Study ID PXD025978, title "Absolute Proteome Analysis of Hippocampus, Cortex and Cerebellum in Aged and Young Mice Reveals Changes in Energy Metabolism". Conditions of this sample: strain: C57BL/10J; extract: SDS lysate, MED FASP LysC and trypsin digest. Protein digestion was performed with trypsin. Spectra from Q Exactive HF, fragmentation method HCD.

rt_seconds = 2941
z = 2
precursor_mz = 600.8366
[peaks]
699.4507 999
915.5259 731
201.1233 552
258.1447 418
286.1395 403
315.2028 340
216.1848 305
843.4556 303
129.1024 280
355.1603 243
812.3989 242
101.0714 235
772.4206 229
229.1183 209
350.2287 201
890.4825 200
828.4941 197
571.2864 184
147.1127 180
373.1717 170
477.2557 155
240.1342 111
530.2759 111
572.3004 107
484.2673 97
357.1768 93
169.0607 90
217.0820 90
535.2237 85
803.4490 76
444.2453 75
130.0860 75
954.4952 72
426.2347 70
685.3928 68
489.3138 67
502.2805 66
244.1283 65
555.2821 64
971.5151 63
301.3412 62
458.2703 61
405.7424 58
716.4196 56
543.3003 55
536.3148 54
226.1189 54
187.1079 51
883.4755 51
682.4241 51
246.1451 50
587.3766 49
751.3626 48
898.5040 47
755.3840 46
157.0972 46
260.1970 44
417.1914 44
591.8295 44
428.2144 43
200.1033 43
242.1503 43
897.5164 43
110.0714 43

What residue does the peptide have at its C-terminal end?
K (lysine).

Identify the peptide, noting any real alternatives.
(+42.01)-SGVSEPLSRVK
Reliability: good

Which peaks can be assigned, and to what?
y6 = 699.4507, y8 = 915.5259, internal-LS = 201.1233, a3 = 258.1447, b3 = 286.1395, y1-18 = 129.1024, b4-18 = 355.1603, y6^2+ = 350.2287, y7 = 828.4941, y1 = 147.1127, b4 = 373.1717, b2-18 = 169.0607, internal-SE = 217.0820, y1-17 = 130.0860, y4 = 489.3138, internal-GVS = 244.1283, y8^2+ = 458.2703, y7-18^2+ = 405.7424, y10^2+ = 536.3148, internal-GVS-18 = 226.1189, internal-VS = 187.1079, y6-17 = 682.4241, y8-17 = 898.5040, internal-GV = 157.0972, precursor-18^2+ = 591.8295, y8-18 = 897.5164